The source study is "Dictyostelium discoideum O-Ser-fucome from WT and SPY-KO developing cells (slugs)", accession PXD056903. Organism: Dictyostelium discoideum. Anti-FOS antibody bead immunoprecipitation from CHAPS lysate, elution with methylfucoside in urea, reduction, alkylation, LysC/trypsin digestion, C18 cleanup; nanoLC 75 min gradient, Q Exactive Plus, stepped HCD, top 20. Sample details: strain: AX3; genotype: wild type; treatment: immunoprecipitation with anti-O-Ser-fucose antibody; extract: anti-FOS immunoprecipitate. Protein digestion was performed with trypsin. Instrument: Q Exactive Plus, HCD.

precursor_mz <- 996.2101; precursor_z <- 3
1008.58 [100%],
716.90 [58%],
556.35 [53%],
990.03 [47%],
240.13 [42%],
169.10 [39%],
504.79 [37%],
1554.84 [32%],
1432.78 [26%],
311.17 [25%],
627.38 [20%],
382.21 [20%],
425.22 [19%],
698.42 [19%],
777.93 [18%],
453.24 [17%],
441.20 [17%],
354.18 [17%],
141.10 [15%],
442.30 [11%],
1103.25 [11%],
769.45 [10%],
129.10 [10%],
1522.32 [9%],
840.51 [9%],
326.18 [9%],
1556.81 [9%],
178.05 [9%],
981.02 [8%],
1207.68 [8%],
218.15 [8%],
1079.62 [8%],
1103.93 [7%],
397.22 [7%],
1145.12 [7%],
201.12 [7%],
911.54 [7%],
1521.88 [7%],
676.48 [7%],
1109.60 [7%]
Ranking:
1) KLSIPDIDLSSLGSGAPAGGAAPAAAAAPAAVAK | 90%
Modified residues: none
Calculated mass: 2985.6135 Da
Intensity explained: 91%
Bond coverage: 12 of 33
Source protein: Uncharacterized protein (DDB_G0274407, Q86KA1)
Order not shown by the fragments: K1-I4, P5-A16, P17-G19, G20-A21, P29-V32, A33-K34
Explained peaks: 218.15: y2 +AK, 556.35: y6, 627.38: y7 +A, 698.42: y8 +A, 769.45: y9 +A, 840.51: y10 +A, 911.54: y11 +A, 1008.58: y12 +P, 504.79: y12 2+, 1079.62: y13 +A, 1207.68: y15 +GA, 1432.78: y18 +PAG, 716.90: y18 2+, 442.30: b4, 1554.84: b16, 777.93: b16 2+, 990.03: b22 2+, 1109.60: b25 2+ +PAA, 1145.12: b26 2+ +A, 129.10: y1-H2O, 201.12: y2-NH3, 981.02: b22-H2O 2+, 141.10: internal-AP-CO, 169.10: internal-AP, 240.13: internal-APA, 311.17: internal-AAPA, 354.18: internal-PAGGA, 382.21: internal-PAAAA, 425.22: internal-PAGGAA, 441.20: internal-PDID, 453.24: internal-PAAAAA